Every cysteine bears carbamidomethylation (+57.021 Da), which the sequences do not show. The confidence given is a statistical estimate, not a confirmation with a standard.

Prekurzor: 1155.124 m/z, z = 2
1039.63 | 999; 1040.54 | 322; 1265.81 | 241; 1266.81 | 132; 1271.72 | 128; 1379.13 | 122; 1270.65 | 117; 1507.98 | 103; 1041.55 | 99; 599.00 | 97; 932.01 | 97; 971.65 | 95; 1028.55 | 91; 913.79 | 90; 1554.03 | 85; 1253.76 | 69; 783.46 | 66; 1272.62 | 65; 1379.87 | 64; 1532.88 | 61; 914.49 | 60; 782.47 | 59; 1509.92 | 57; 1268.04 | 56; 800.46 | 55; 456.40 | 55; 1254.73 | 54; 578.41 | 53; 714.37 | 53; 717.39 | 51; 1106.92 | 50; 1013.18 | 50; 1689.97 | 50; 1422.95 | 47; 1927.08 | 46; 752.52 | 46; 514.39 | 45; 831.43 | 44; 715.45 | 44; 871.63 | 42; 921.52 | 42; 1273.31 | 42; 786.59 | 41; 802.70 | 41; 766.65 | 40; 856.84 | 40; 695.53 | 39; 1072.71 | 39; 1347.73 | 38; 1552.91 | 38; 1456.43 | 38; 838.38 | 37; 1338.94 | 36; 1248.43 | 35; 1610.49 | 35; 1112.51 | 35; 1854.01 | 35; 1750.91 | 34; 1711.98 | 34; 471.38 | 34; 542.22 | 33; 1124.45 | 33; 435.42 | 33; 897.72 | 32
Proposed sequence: ALFDLGNAEIILPAASDAAAPLR
ID confidence: 90%
Other candidates: nothing close
Mods: none
Molecular formula: C104H169N27O32
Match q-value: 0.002
Protein's organism: Pseudomonas putida
Residues the ladder does not order: A1-D4, L5-A8, E9-I10, P13-A14, S16-D17, A20-R23
Assignments: 456.40 -> y4, 800.46 -> y8, 871.63 -> y9, 1039.63 -> y11, 1265.81 -> y13, 1507.98 -> y15, 932.01 -> y19++, 1270.65 -> b12, 1509.92 -> b15, 1711.98 -> b17, 1854.01 -> b19, 695.53 -> y7-H2O, 782.47 -> y8-H2O, 783.46 -> y8-NH3, 542.22 -> b5-H2O, 714.37 -> b7-NH3, 914.49 -> b9-NH3, 1253.76 -> b12-NH3, 1040.54 -> y11 M+1, 1254.73 -> b12-NH3 M+1, 1266.81 -> y13 M+1

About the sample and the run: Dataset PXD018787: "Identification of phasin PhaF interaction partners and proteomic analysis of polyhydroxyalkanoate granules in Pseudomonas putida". The sample analysed here came from Pseudomonas putida KT2440. Sample conditions: strain: KT2440; material: PHA granules; medium: M63 nitrogen-limited minimal medium with 15 mM sodium octanoate; time: 24 hours; extract: sucrose gradient granule isolation. Protein digestion was performed with trypsin. The peptide ions were fragmented by CID; the mass spectrometer was LTQ Orbitrap Velos. Expect fragment mass errors of up to 0.5 m/z.